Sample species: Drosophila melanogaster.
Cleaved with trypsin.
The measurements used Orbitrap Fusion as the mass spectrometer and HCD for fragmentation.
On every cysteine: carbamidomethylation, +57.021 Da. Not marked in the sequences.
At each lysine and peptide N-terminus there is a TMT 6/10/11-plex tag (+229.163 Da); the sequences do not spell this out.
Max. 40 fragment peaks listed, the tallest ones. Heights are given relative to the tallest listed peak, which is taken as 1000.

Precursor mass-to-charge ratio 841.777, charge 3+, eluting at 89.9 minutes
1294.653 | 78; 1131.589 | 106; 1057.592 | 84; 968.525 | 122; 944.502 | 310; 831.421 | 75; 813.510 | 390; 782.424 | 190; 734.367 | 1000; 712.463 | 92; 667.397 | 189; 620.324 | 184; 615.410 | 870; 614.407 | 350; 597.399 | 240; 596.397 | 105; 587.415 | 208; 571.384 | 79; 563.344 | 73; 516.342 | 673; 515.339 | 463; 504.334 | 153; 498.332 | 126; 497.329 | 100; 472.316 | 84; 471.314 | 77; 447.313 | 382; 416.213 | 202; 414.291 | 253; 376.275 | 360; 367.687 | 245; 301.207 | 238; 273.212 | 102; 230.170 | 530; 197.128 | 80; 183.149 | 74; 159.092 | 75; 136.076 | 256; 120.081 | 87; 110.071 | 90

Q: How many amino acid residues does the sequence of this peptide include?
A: Peptide length = 17 residues.

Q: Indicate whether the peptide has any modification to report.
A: No modification to report.

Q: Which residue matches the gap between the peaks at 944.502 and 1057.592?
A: A residue mass of 113.084, that of leucine or isoleucine (L/I), matches the observed gap of 113.090.

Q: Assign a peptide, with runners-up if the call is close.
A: DFQNPLITAYYSVDYQK
Probability: 99%

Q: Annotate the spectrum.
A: immonium F at 120.08, immonium Y at 136.08, cleaved tag at 230.17, y1 at 376.28, y2 at 504.33, b3 at 620.32, y3 at 667.40, b4 at 734.37, y4 at 782.42, b5 at 831.42, b6 at 944.50, y6 at 968.53, b7 at 1057.59, y7 at 1131.59, y8 at 1294.65

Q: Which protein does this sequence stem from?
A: Protein disulfide-isomerase (Q9TWZ1), residues 249 to 265; it is shared, with other genes numbering 1.

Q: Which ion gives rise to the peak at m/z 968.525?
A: The annotation at m/z 968.525 is y6, which stands for the last 6 residues (SVDYQK), charge 1+.